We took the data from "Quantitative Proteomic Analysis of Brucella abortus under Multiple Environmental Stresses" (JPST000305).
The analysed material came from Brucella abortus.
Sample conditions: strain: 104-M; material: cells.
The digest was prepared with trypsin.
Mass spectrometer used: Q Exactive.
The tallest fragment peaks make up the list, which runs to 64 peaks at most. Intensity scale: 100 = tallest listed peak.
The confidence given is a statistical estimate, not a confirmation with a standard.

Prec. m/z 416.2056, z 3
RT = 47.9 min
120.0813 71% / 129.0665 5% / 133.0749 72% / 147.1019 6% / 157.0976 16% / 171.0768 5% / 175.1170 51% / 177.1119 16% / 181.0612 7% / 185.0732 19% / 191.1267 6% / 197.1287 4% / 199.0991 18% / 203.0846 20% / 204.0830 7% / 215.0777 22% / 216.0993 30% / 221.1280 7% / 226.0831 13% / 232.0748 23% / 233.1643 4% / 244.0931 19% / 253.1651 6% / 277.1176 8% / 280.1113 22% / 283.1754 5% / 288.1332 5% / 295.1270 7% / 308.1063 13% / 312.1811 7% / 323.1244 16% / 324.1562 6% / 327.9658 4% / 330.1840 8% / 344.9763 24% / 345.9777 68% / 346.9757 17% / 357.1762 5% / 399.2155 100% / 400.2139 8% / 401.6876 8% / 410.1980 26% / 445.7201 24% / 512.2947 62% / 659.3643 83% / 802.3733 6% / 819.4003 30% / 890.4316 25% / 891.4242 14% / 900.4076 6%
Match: NEIAC[+57.0215]FLSHR
Conf.: very strong
Other contenders: none
Mods: carbamidomethylation on C5
Elemental formula: C53H83N17O16S
Intensity explained: 59%
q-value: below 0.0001
Labelled peaks:
399.2155,y3
659.3643,y5
120.0813,Imm-F
512.2947,y4
175.1170,y1
819.4003,y6
216.0993,a2
410.1980,y6++
890.4316,y7
445.7201,y7++
232.0748,AC[+57.0215] internal
280.1113,C[+57.0215]F-CO internal
244.0931,b2
308.1063,C[+57.0215]F internal
226.0831,b2-H2O
330.1840,y5++
401.6876,y6-NH3++
312.1811,y2
802.3733,y6-NH3
357.1762,b3